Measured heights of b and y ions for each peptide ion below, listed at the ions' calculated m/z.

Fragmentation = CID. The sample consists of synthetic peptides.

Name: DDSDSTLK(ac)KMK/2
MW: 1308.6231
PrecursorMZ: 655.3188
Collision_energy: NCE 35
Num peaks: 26
231.061 7 b2
278.153 10 y2
318.093 3 b3
345.223 2 y5 2+
395.746 5 y6 2+
406.248 14 y3
433.120 8 b4
439.262 26 y7 2+
452.698 1 b8 2+
496.776 7 y8 2+
516.746 3 b9 2+
520.152 3 b5
540.292 100 y9 2+
576.354 22 y4
582.266 12 b10 2+
597.805 66 y10 2+
621.200 8 b6
689.438 13 y5
734.284 5 b7
790.486 15 y6
877.518 33 y7
904.389 17 b8
992.544 10 y8
1032.484 4 b9
1079.577 3 y9
1163.525 29 b10

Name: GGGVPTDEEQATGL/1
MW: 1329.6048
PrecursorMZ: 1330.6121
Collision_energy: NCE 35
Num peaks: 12
584.267 2 b7
713.310 2 b8
747.352 2 y7
842.353 9 b9
970.411 14 b10
1041.448 29 b11
1060.479 100 y10
1142.496 32 b12
1159.548 3 y11
1199.517 11 b13
1216.569 5 y12
1273.591 2 y13

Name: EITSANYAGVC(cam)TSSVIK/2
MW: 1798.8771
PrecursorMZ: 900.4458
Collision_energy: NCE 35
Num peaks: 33
260.197 1 y2
359.265 2 y3
431.214 2 b4
446.297 10 y4
447.242 2 y8 2+
502.251 5 b5
511.271 1 y10 2+
533.329 11 y5
592.803 1 y11 2+
616.294 6 b6
634.377 16 y6
649.824 2 y12 2+
685.343 2 y13 2+
728.859 10 y14 2+
779.357 60 b7
794.408 84 y7
835.925 2 y16 2+
850.394 22 b8
893.476 11 y8
950.498 100 y9
1006.484 22 b10
1021.535 90 y10
1166.515 7 b11
1184.598 37 y11
1267.562 3 b12
1298.641 44 y12
1354.594 5 b13
1369.678 13 y13
1441.626 2 b14
1456.710 10 y14
1540.695 5 b15
1557.758 4 y15
1653.779 9 b16

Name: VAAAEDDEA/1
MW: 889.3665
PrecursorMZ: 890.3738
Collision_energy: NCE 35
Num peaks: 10
313.187 2 b4
442.230 9 b5
449.151 2 y4
557.257 18 b6
578.194 11 y5
649.231 17 y6
672.284 48 b7
720.268 28 y7
791.305 2 y8
801.326 100 b8

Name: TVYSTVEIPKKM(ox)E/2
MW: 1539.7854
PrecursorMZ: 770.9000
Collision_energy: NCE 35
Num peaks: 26
295.096 6 y2
364.187 5 b3
423.191 11 y3
445.736 2 y7 2+
451.219 2 b4
495.270 3 y8 2+
545.794 5 y9 2+
551.286 5 y4
552.266 3 b5
589.310 11 y10 2+
623.856 5 b11 2+
648.339 100 y5
651.335 5 b6
670.842 76 y11 2+
697.373 17 b12 2+
720.376 3 y12 2+
761.423 23 y6
780.377 5 b7
890.465 38 y7
893.461 8 b8
989.534 24 y8
990.514 11 b9
1090.581 11 y9
1177.613 11 y10
1246.704 15 b11
1340.677 9 y11

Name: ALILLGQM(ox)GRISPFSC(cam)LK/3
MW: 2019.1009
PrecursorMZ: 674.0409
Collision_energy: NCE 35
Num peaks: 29
298.213 7 b3
376.194 4 y6 2+
411.297 13 b4
420.228 3 y3
476.252 1 y8 2+
507.260 2 y4
524.381 18 b5
535.313 14 b10 2+
554.303 3 y9 2+
581.402 4 b6
582.813 11 y10 2+
591.855 10 b11 2+
635.371 10 b12 2+
654.328 4 y5
656.331 26 y11 2+
709.461 2 b7
720.360 9 y12 2+
748.871 100 y13 2+
751.381 18 y6
757.432 4 b14 2+
805.413 40 y14 2+
838.413 7 y7
856.496 3 b8
861.955 42 y15 2+
880.963 2 b16 2+
918.497 16 y16 2+
937.505 13 b17 2+
951.497 4 y8
1069.619 1 b10